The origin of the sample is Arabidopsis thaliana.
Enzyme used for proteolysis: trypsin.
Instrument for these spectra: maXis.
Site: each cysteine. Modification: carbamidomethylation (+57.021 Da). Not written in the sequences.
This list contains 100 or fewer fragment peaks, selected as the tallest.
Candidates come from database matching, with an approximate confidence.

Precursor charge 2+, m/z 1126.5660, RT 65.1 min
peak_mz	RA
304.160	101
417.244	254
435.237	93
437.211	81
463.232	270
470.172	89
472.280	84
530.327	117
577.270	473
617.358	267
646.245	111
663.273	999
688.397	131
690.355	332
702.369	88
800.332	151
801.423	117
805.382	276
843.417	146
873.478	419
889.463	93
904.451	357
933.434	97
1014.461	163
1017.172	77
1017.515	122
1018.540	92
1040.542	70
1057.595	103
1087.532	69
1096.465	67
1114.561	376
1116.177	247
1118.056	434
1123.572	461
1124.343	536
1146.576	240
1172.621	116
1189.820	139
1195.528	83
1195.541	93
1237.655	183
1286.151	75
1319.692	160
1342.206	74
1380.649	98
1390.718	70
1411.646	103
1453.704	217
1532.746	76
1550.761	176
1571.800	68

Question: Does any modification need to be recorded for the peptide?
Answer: No modifications to list.

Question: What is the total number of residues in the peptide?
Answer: Number of residues: 21.

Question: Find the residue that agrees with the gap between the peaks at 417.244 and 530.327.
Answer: That is a gap of 113.083, so it matches leucine or isoleucine (L/I) (residue mass 113.084).

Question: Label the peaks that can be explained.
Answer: 304.160 = y2+ | 417.244 = y3+ | 530.327 = y4+ | 617.358 = y5+ | 688.397 = y6+ | 873.478 = y8+ | 1057.595 = y10+ | 1172.621 = y11+ | 1319.692 = y12+ | 1390.718 = y13+ | 1550.761 = y14+ | 472.280 = b5+ | 702.369 = b7+ | 933.434 = b9+ | 1195.528 = b11+ | 1532.746 = y14-H2O+ | 1118.056 = p-NH3++

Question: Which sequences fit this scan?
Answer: VTAVTTECAFDALNAASLLER (firm)